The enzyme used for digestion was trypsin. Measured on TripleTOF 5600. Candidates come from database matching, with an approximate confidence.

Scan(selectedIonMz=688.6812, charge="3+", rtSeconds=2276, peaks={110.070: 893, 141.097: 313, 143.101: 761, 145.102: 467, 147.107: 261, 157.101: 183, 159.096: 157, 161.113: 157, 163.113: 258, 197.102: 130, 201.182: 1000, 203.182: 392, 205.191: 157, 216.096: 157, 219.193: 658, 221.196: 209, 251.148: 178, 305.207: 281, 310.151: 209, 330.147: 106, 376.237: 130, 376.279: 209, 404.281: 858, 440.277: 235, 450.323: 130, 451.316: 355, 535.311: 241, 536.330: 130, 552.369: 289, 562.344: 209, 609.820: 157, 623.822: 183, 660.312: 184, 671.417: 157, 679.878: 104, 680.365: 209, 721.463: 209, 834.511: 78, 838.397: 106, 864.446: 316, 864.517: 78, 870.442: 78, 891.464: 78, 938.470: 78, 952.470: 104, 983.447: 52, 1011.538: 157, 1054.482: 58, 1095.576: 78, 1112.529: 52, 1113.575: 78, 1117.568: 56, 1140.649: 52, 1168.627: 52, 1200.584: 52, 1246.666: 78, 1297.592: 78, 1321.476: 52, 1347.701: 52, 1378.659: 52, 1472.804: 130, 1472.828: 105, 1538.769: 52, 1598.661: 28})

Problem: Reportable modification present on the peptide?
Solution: Yes, it has an iTRAQ 8-plex tag on the N-terminus, methylthio (MMTS) blocking on C9 and an iTRAQ 8-plex tag on K12.

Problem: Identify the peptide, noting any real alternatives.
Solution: (+304.21)-VMSQNFTNC(+45.99)HTK(+304.21)
How sure: 0.99

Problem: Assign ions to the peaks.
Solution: Imm-H = 110.070, a1 = 376.279, b1 = 404.281, y1 = 451.316, b2 = 535.311, y2 = 552.369, y3-H2O = 671.417, b5 = 864.446, y5 = 952.470, b6 = 1011.538, y7 = 1200.584, y8-NH3 = 1297.592

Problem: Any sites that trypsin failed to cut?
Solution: No.

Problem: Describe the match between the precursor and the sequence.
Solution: The calculated value is m/z 688.6810, and the resulting error is +0.3 ppm.

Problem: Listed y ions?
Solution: y1, y2, y5 and y7.

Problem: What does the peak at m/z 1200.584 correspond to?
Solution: The identity of the m/z 1200.584 peak is y7: the last 7 residues (FTNCHTK), charge 1+.